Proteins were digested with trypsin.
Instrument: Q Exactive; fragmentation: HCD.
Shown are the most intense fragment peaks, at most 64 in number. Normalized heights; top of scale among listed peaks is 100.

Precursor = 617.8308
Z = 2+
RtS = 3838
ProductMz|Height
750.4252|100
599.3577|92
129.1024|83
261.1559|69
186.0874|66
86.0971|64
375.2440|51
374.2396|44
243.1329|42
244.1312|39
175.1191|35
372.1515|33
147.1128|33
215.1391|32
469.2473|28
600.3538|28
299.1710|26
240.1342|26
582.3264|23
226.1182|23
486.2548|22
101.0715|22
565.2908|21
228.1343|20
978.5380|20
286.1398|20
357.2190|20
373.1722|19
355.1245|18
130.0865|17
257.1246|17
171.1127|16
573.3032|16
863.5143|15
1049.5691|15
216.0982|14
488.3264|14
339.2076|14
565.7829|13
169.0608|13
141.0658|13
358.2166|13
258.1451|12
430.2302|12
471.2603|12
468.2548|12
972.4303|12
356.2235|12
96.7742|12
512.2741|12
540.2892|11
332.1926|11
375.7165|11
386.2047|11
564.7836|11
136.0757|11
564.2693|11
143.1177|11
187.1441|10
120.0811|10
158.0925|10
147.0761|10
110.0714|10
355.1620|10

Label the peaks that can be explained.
[(86.0971, "imm. L/I"), (101.0715, "imm. Q"), (110.0714, "imm. H"), (129.1024, "y1-H2O"), (130.0865, "y1-NH3"), (147.1128, "y1"), (158.0925, "a2"), (169.0608, "b2-NH3"), (186.0874, "b2"), (257.1246, "b3"), (258.1451, "y2-NH3"), (332.1926, "y3"), (355.1245, "b4-NH3"), (372.1515, "b4"), (375.7165, "y7^2+"), (469.2473, "y4"), (540.2892, "y5"), (573.3032, "y11-H2O^2+"), (750.4252, "y7"), (863.5143, "y8"), (978.5380, "y9"), (1049.5691, "y10")]

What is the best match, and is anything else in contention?
ANADLPLAHGQK
Est. probability: 99%
Could also be: none in contention

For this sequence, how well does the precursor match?
The mass error is +0.4 ppm, as the calculated m/z is 617.8306.

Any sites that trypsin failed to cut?
There are none.

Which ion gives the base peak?
The ion observed at m/z 750.4252 is y7. It represents the last 7 residues (PLAHGQK), charge 1+.